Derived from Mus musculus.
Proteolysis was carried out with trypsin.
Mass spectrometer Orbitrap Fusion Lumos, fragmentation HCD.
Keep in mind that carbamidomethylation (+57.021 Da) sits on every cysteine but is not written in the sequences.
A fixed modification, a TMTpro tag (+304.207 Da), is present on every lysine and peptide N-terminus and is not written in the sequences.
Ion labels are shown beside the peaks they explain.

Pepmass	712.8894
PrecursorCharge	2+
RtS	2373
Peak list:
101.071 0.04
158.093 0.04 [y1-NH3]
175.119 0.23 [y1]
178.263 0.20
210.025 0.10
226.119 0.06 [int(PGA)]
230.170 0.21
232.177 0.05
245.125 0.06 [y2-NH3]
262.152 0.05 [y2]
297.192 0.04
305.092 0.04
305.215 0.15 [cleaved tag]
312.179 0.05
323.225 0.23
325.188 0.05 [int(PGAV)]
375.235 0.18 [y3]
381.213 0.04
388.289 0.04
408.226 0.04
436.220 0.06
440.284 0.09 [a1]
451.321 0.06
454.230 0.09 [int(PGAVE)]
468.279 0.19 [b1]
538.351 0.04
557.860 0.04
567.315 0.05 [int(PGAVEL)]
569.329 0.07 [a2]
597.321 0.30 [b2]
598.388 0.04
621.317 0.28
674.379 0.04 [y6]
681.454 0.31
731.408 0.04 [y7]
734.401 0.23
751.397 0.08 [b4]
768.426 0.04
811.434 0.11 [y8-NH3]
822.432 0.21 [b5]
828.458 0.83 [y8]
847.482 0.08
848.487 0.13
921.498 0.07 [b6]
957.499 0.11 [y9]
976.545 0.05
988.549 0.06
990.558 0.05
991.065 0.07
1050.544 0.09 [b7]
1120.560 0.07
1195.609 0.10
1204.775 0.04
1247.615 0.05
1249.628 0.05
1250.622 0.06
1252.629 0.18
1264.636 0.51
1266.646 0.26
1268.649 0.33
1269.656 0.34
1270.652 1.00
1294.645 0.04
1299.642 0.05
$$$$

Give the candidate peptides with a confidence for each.
YEPGAVELSR
Conf.: 99%
Next best: n/a

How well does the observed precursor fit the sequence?
m/z calculated: 712.8889. Resulting error: +0.7 ppm.

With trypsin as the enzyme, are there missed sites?
Zero.

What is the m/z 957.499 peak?
m/z 957.499 is identified as y9, representing the last 9 residues (EPGAVELSR), charge 1+.

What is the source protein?
Trimeric intracellular cation channel type A (Tmem38a, Q3TMP8), residues 39 to 48.